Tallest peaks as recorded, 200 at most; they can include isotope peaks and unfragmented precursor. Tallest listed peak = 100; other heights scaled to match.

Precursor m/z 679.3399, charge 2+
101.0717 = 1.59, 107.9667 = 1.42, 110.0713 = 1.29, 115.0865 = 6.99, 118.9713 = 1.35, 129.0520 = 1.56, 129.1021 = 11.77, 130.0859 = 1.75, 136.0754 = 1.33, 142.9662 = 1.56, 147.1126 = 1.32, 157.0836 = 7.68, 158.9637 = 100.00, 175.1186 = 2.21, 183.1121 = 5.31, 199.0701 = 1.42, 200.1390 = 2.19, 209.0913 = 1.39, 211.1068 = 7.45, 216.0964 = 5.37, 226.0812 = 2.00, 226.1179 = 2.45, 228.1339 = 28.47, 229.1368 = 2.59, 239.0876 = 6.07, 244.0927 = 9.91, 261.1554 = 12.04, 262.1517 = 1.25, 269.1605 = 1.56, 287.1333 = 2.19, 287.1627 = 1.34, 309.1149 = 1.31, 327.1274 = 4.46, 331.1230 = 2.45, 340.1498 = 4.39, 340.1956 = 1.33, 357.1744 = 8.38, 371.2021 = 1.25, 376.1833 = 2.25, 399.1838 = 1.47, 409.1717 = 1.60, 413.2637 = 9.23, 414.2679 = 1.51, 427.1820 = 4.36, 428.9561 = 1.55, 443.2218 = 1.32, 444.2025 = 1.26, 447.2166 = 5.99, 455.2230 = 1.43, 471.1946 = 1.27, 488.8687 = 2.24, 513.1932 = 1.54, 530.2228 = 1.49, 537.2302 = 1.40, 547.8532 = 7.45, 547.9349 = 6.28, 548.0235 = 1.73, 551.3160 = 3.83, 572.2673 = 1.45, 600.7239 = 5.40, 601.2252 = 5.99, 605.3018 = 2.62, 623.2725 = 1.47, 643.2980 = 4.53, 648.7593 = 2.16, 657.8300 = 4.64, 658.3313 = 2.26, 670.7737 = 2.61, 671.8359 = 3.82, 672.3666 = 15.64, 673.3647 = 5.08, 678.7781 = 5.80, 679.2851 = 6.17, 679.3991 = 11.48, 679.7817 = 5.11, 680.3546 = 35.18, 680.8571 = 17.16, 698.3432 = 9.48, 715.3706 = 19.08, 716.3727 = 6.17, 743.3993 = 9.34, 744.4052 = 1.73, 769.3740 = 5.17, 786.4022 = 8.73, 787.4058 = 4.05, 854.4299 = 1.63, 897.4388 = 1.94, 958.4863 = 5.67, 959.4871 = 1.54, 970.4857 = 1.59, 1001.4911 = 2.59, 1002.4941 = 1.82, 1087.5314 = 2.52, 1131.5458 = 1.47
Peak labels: 147.1126 [y1], 261.1554 [y2], 376.1833 [y3], 447.2166 [y4], 715.3706 [y6], 786.4022 [y7], 1001.4911 [y9], 228.1339 [b2], 357.1744 [b3], 444.2025 [b4], 572.2673 [b5], 643.2980 [b6], 129.1021 [y1-18], 130.0859 [y1-17], 698.3432 [y6-17], 769.3740 [y7-17], 897.4388 [y8-17], 211.1068 [b2-17], 340.1498 [b3-17], 427.1820 [b4-17], 200.1390 [a2], 287.1333 [int SQA], 331.1230 [int NES], 340.1956 [int APK(carb)], 455.2230 [int PK(carb)AD], 101.0717 [imm(Q)], 229.1368 [b2 iso1], 716.3727 [y6 iso1], 787.4058 [y7 iso1], 1002.4941 [y9 iso1]
ID: LNESQAPK(carb)ADNK
Reliability: probable
Modified residues: carbamylation on K8; Molecular formula: C55H92N18O22; Monoisotopic mass: 1356.6634 Da; Precursor error: +1.4 ppm; Bond coverage: 9 of 11; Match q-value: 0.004; Neutral mass: 1356.665 Da

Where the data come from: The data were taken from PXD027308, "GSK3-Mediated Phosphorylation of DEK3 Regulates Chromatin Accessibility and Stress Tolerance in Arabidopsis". Taxon: Arabidopsis thaliana. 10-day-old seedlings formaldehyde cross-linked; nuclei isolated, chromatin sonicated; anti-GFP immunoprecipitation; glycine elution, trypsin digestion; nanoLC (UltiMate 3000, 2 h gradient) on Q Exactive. The proteins had been digested by trypsin. The fragmentation method was HCD, and the measurements were made on Q Exactive.